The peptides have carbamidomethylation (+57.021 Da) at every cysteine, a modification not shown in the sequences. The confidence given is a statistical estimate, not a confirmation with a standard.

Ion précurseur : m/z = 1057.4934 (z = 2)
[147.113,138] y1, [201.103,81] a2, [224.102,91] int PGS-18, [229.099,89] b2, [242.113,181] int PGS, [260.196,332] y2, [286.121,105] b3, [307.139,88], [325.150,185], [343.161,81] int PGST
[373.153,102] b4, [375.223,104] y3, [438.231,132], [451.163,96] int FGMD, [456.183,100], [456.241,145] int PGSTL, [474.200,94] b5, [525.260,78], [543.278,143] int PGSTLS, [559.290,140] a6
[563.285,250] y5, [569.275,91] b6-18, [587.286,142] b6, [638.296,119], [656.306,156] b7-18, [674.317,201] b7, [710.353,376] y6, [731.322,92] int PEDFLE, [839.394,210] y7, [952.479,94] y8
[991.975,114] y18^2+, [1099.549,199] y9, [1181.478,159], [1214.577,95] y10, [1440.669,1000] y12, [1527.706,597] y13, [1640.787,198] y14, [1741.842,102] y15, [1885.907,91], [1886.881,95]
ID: MPGSTLSPEDFLEFGMDIK
Assignment confidence: high
Modifications: none
Mass error: -1.2 ppm
Bond coverage: 16 of 18
Residues whose order the peaks leave open: P8-E9, G15-M16

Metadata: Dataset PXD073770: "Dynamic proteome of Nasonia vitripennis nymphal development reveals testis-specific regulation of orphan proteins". The origin of the sample is Nasonia vitripennis. Proteins were digested with trypsin. What were the spectra measured on? Q Exactive HF.